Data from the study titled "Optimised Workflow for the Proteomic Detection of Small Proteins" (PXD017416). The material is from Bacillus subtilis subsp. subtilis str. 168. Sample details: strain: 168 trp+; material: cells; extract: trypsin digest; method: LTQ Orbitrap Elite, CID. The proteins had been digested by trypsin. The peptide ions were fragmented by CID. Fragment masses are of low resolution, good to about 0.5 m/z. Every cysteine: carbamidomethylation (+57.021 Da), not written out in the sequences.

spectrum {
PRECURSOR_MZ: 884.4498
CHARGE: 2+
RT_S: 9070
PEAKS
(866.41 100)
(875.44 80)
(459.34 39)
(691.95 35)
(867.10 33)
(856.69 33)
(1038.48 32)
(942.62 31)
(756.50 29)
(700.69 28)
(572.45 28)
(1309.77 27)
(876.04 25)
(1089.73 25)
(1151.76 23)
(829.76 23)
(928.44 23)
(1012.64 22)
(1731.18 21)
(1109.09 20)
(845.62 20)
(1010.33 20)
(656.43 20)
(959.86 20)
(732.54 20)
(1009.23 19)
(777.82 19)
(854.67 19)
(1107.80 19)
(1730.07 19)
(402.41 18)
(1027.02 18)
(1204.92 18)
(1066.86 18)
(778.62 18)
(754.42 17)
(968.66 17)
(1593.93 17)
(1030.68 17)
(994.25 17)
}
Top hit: SFTLDDFLEQLGQVR
Estimated confidence: 0.99
Modified residues: none; Molecular formula: C79H122N20O26; Calculated mass: 1766.8839 Da; Error: +0.6 ppm; Matched intensity: 32%; Backbone bonds with an ion: 9 of 14; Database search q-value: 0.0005; Protein: Signal recognition particle protein (ffh, P37105); Position in protein: 328-342; Species: Bacillus subtilis; Observed mass: 1766.885 Da; Termini: one end was not made by the enzyme; Stretches of unproven order: S1-D5, Q13-V14
Marked peaks: 402.41 = y3 | 459.34 = y4 | 572.45 = y5 | 700.69 = y6 | 829.76 = y7 | 875.44 = prec-H2O++ | 942.62 = y8 | 1089.73 = y9 | 1204.92 = y10 | 1309.77 = b11 | 1593.93 = b14